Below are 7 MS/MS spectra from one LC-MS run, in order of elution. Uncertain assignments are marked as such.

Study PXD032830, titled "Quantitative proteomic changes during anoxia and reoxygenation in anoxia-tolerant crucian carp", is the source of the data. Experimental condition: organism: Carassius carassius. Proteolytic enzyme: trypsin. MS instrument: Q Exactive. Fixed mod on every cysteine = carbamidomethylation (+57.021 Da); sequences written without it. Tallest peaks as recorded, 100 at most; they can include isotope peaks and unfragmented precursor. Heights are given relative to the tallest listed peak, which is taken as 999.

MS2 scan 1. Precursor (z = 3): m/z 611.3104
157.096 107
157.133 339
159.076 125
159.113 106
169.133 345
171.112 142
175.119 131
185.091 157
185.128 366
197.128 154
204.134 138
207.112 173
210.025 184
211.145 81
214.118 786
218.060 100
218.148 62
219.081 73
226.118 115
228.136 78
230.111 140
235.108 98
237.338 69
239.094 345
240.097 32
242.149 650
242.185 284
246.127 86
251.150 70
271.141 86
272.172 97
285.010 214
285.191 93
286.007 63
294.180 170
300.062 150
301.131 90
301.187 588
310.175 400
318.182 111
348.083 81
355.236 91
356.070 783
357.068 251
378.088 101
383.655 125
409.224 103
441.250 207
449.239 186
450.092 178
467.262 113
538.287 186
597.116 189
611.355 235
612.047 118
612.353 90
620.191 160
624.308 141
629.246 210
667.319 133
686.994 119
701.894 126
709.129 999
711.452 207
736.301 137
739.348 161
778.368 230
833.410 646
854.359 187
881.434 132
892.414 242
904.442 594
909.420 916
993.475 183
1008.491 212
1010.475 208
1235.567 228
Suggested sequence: not identified

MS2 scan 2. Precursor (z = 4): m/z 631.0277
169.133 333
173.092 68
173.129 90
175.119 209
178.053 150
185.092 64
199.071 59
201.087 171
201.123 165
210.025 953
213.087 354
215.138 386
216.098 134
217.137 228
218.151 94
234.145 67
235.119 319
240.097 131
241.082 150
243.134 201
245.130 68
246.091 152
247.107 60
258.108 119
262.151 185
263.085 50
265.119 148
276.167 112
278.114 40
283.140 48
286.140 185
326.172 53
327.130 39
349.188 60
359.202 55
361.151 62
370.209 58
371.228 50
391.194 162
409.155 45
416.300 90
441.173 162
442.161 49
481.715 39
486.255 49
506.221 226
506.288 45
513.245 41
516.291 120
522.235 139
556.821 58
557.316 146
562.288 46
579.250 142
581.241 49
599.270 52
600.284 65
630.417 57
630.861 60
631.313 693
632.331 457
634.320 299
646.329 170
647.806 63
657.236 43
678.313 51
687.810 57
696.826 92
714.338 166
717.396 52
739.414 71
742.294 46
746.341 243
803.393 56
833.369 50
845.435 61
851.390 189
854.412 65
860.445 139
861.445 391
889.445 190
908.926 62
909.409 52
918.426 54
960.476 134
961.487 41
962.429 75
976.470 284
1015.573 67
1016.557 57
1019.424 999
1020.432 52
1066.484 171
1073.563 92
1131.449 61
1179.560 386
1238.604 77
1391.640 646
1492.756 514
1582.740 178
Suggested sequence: MNYTAEQEYPDLSQHNNHMAK 0.99
Peak annotations: y2-NH3 at 201.12, y2 at 218.15, y4-NH3(2+) at 235.12, b2 at 246.09, int PDL at 326.17, y3 at 349.19, b3 at 409.16, y8-NH3(2+) at 481.72, y4 at 486.26, b5 at 581.24, y5 at 600.28, y11(2+) at 647.81, y12-NH3(2+) at 687.81, y6 at 714.34, y14-H2O(2+) at 833.37, y7 at 851.39, y8-NH3 at 962.43, y9 at 1066.48, y10 at 1179.56, y12 at 1391.64

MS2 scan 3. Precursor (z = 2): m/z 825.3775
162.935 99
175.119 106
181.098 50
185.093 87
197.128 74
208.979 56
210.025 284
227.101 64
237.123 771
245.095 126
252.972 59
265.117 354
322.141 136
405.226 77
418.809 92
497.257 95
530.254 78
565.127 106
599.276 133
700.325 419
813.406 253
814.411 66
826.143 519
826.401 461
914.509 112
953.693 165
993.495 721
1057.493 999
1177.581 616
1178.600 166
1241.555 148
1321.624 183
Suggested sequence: TYGSPSPM[+15.9949]ITSSSYR 0.98
Peak annotations: y1 at 175.12, int SP at 185.09, a2 at 237.12, int PM[+15.9949] at 245.10, b2 at 265.12, b3 at 322.14, y5 at 599.28, y6 at 700.33, y7 at 813.41, y7+i at 814.41, y9-CH4SO at 993.50, y9 at 1057.49, y11-CH4SO at 1177.58

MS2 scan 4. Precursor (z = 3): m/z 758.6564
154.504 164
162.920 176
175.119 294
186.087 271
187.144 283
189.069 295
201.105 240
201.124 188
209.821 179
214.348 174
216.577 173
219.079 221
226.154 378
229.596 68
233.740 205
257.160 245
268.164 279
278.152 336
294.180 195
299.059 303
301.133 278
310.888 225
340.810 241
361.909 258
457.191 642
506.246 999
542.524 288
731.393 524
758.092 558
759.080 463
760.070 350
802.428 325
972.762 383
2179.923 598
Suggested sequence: AGGVSMGMGMMGNCMAPKPMMK 0.60
Peak annotations: b3 at 186.09, y2 at 278.15, y4 at 506.25, y6 at 731.39, y7 at 802.43

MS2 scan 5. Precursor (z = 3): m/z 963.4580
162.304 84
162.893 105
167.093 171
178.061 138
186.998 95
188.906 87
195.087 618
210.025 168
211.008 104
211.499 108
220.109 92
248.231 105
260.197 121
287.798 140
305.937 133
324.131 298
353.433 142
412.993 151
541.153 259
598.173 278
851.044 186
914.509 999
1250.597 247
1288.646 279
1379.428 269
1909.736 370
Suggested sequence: GHEFMWNEHLGYVLTCPSNLGTGLR 0.60
Peak annotations: a2 at 167.09, b2 at 195.09, b3 at 324.13, y9 at 914.51, y12 at 1288.65

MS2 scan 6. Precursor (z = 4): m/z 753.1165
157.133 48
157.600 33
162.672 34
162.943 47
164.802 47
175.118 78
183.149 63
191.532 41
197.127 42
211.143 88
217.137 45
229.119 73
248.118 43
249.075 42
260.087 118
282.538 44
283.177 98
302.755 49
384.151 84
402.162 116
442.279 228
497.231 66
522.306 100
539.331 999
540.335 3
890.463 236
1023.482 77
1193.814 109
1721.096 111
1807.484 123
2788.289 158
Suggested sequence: SGDAAIVEMIPGKPMCVESFSTYPPLGR 0.60
Peak annotations: y1 at 175.12, int IP-CO at 183.15, int IP at 211.14, int VE at 229.12, b3 at 260.09, int PGK at 283.18, b5-H2O at 384.15, b5 at 402.16, y4 at 442.28, b6-H2O at 497.23, y5-NH3 at 522.31, y5 at 539.33, y5+i at 540.34, y8 at 890.46

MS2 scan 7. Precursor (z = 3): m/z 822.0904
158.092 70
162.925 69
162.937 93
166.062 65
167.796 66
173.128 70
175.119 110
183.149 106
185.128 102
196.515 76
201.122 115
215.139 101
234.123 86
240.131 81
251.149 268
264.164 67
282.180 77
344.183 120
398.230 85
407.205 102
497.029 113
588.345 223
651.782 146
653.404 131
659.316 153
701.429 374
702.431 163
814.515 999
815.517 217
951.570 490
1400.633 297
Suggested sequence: VGYRYETLCEELHLITQAIR 0.90
Peak annotations: y1-NH3 at 158.09, y1 at 175.12, int AI at 185.13, int TL at 215.14, int LH at 251.15, int ETL at 344.18, y5 at 588.35, y6 at 701.43, y6+i at 702.43, y7 at 814.52, y7+i at 815.52, y8 at 951.57, b11 at 1400.63